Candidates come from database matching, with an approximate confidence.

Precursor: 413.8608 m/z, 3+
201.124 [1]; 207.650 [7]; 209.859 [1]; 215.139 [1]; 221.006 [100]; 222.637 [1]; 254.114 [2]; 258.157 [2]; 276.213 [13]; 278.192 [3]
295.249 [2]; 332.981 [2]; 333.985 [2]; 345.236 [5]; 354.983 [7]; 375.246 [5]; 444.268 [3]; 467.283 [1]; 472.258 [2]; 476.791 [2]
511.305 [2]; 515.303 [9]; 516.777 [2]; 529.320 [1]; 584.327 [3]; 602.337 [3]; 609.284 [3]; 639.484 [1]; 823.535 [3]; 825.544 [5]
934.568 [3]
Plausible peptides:
1. R(+6)LS(ph)PSAS(ph)PPR(+6) 98%
Bond coverage: 3 of 9 | From protein: Serine/arginine repetitive matrix protein 1 (SRRM1, Q8IYB3) | Location: 387-396 | Taxon: Homo sapiens | Observed mass: 1238.561 Da | Order not shown by the fragments: R1-L2, S3-S7, P9-R10
What each peak is: y(4)-H3PO4++ = 222.637 | y(5)-H3PO4++ = 258.157 | b(2)+ = 276.213 | y(2)+ = 278.192 | b(3)-H3PO4+ = 345.236 | y(3)+ = 375.246 | y(4)-H3PO4+ = 444.268 | y(5)-H3PO4+ = 515.303 | b(5)-H3PO4+ = 529.320 | y(6)-H3PO4+ = 602.337 | b(5)-H2O+ = 609.284

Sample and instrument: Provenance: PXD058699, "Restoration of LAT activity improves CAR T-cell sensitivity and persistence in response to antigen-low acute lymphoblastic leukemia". Species sampled: Homo sapiens. The proteins were cleaved with trypsin. Mass spectrometer used: Q Exactive HF-X. Fragments with a clear isotope pattern were recalculated as singly charged ions.